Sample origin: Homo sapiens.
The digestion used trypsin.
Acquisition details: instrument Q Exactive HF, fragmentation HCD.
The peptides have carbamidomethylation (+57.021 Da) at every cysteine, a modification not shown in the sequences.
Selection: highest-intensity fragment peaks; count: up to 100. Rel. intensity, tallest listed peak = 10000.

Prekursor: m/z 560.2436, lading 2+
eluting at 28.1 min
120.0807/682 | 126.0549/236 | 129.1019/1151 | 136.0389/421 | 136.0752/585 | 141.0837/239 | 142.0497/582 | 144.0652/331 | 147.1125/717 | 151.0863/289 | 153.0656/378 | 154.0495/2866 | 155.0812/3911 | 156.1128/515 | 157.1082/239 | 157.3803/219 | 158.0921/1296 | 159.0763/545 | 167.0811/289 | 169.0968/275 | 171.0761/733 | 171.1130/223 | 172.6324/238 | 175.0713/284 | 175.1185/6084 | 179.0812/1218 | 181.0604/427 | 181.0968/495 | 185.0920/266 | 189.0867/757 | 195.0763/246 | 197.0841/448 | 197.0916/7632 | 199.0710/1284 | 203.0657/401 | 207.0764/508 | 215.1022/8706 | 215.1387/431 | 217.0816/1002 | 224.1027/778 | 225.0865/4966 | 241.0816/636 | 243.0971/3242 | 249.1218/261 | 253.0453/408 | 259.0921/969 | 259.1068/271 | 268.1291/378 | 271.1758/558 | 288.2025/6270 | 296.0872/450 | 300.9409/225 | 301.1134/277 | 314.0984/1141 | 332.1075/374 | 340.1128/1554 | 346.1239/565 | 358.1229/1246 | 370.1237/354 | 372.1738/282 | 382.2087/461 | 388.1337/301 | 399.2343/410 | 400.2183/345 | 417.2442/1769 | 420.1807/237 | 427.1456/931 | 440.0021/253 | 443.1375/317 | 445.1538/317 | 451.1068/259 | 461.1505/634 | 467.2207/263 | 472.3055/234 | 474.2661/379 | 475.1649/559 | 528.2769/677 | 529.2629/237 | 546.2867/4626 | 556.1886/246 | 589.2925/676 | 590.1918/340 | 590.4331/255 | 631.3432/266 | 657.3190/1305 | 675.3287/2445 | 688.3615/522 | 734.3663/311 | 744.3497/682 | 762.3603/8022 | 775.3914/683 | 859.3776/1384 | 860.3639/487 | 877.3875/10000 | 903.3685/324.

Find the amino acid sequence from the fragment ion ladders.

The neutral mass is 1118.473 Da for the 2+ precursor at m/z 560.2436.

y ions: C-terminus first, starting mass water plus a proton (19.018):
y1 175.1185: +156.1007 = R
y2 288.2025: +113.0840 = L/I
y3 417.2442: +129.0417 = E
y4 546.2867: +129.0425 = E
y5 675.3287: +129.0420 = E
y6 762.3603: +87.0316 = S
y7 877.3875: +115.0272 = D
Taking the last y ion from MH+ leaves 242.09 = tentatively N + Q, order unknown

b ions, from the N-terminus, starting at a proton (1.007):
b1 142.0497: +141.0424 = D with the terminal +26.02
b2 243.0971: +101.0474 = T
b3 358.1229: +115.0258 = D
b4 445.1538: +87.0309 = S

For the matched peptide, (+26.02)-DTDSEEEIR, the calculated mass is 1118.473 Da. The mass differences alone cannot distinguish L from I.

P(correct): 0.90
Peak identities:
  142.0497 b1
  157.1082 y1-H2O
  158.0921 y1-NH3
  175.0713 int(DS-CO)
  175.1185 y1
  189.0867 int(TD-CO)
  199.0710 int(TD-H2O)
  203.0657 int(DS)
  215.1022 a2
  217.0816 int(TD)
  225.0865 b2-H2O
  241.0816 int(EE-H2O)
  243.0971 b2
  259.0921 int(EE)
  271.1758 y2-NH3
  288.2025 y2
  314.0984 int(DSE-H2O)
  332.1075 int(DSE)
  340.1128 b3-H2O
  346.1239 int(SEE)
  358.1229 b3
  370.1237 int(EEE-H2O)
  372.1738 int(EEI)
  388.1337 int(EEE)
  399.2343 y3-H2O
  400.2183 y3-NH3
  417.2442 y3
  427.1456 b4-H2O
  445.1538 b4
  461.1505 int(DSEE)
  475.1649 int(SEEE)
  528.2769 y4-H2O
  529.2629 y4-NH3
  546.2867 y4
  556.1886 b5-H2O
  657.3190 y5-H2O
  675.3287 y5
  744.3497 y6-H2O
  762.3603 y6
  859.3776 y7-H2O
  860.3639 y7-NH3
  877.3875 y7